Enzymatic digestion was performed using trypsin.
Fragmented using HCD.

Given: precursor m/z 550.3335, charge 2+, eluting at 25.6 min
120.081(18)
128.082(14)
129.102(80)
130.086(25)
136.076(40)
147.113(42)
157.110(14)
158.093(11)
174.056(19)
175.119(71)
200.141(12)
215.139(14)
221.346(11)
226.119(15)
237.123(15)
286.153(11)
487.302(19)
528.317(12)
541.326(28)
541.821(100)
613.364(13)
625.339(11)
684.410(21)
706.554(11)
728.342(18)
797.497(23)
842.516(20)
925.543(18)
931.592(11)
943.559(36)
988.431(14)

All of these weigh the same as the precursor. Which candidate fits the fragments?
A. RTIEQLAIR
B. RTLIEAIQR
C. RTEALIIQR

B, which is RTLIEAIQR. Ion matches (b and y): 4 for A, 8 for B and 6 for C.

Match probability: 99%
Assigned peaks: 157.110 (y1-H2O), 158.093 (y1-NH3), 175.119 (y1), 215.139 (internal-TL), 286.153 (y2-NH3), 487.302 (y4), 541.326 (precursor-H2O²⁺), 541.821 (precursor-NH3²⁺), 613.364 (b5), 684.410 (b6), 797.497 (b7), 842.516 (y7), 925.543 (b8), 943.559 (y8)